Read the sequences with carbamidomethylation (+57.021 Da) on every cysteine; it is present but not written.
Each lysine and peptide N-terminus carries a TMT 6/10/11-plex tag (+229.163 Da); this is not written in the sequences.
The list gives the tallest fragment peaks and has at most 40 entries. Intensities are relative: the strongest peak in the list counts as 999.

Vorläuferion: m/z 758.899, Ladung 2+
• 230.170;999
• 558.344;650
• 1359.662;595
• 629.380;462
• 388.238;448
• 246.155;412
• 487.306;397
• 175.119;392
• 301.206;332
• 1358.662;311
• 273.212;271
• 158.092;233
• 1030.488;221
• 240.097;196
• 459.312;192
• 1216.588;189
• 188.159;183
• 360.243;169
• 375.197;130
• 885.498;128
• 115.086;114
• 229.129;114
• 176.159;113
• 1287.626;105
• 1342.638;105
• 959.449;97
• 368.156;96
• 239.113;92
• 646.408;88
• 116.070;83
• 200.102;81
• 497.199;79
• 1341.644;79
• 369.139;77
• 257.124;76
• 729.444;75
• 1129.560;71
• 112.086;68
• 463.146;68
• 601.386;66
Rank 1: ASVAAQQQEEAR [0.99]
Molecular formula: C59[13C]4H106N19[15N]O23 | Backbone bonds with an ion: 9 of 11 | From protein: E3 ubiquitin-protein ligase ZNF598 (ZNF598, Q86UK7) | Position in protein: 351-362 | Species: Homo sapiens | Order not fixed by the main ion series: Q8-E9
Annotation:
  112.086 immonium R-NH3
  158.092 y1-NH3
  175.119 y1
  200.102 internal AQ
  229.129 y2-NH3
  230.170 tag ion
  246.155 y2
  257.124 internal QQ
  273.212 a1
  301.206 b1
  360.243 a2
  375.197 y3
  388.238 b2
  459.312 a3
  487.306 b3
  558.344 b4
  601.386 a5
  629.380 b5
  885.498 b7
  959.449 y8
  1030.488 y9
  1129.560 y10
  1216.588 y11

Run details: organism=Homo sapiens. The sample: strain: KKU-213; material: biliary tract cancer cells; extract: whole proteome. Protein cleavage by trypsin. Source instrument: Q Exactive.